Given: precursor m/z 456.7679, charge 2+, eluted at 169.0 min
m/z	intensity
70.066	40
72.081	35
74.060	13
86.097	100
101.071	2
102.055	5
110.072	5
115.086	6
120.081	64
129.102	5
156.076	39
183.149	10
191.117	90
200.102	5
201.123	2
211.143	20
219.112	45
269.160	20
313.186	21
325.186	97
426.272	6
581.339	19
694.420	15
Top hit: AFLAQILH
P(correct): 99%
Also possible: n/a
PTMs: none
Share of listed intensity explained: 65%
Bond coverage: 4 of 7
Protein: Amino-acid ABC transporter, ATP-binding protein (PP_3597, Q88GX0)
Position in protein: 253-260
Observed mass: 911.521 Da
Residues whose order the peaks leave open: A1-F2, A4-I6
Assigned peaks: {"156.076": "y1+", "269.160": "y2+", "581.339": "y5+", "694.420": "y6+", "219.112": "b2+", "191.117": "a2+", "200.102": "internal-AQ", "313.186": "internal-LAQ", "426.272": "internal-LAQI", "86.097": "immonium L/I", "101.071": "immonium Q", "110.072": "immonium H", "120.081": "immonium F"}

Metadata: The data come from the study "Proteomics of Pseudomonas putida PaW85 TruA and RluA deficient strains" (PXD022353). The sample originates from Pseudomonas putida KT2440. Recorded for this sample: strain: PaW85 (KT2440 isogenic); material: whole cells; genotype: truA deletion; medium: M9 glucose + casamino acids; time: mid-log phase. Enzymatic digestion was performed using trypsin. Spectrometer: LTQ Orbitrap XL.